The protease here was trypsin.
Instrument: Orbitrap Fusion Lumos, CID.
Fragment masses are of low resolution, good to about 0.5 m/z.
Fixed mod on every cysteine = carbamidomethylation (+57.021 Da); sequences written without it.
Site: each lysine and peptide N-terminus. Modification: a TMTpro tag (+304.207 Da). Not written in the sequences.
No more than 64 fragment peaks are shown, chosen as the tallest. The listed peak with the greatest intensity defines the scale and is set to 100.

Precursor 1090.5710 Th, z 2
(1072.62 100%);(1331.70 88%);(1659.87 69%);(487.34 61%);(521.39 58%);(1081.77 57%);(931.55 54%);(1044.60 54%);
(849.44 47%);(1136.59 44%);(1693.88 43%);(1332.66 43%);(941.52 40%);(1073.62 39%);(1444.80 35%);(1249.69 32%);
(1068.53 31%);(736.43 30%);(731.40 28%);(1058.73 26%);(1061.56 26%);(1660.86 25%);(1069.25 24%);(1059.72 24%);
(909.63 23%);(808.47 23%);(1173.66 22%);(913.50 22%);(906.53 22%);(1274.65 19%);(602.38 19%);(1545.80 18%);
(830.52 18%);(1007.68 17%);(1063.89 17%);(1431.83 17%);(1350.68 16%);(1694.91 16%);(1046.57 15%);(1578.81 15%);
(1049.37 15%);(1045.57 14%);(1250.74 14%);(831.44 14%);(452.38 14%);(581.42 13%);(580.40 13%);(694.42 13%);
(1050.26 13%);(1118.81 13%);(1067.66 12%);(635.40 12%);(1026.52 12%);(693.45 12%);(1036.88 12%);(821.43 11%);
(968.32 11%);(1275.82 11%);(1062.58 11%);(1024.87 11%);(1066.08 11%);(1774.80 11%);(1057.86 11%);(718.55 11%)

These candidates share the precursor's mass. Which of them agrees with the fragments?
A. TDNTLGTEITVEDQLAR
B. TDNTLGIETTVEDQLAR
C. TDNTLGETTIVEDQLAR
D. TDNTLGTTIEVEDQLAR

Answer: A, TDNTLGTEITVEDQLAR.

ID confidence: 0.99
Fragment ions: y4 = 487.34, b2 = 521.39, y5 = 602.38, b3 = 635.40, y6 = 731.40, b4 = 736.43, a5 or y15-H2O^2 = 821.43, y7 = 830.52, b5 = 849.44, b6 = 906.53, y8-H2O = 913.50, y8 = 931.55, b7 = 1007.68, y9 = 1044.60, y9 iso1 = 1045.57, p-H2O^2 = 1081.77, b8 = 1136.59, y10 = 1173.66, b9 = 1249.69, b9 iso1 = 1250.74, y11 = 1274.65, y11 iso1 = 1275.82, y12 = 1331.70, y12 iso1 = 1332.66, b10 = 1350.68, b11-H2O = 1431.83, y13 = 1444.80, y14 = 1545.80, b12 = 1578.81, y15 = 1659.87, y15 iso1 = 1660.86, b13 = 1693.88, b13 iso1 = 1694.91, y16 = 1774.80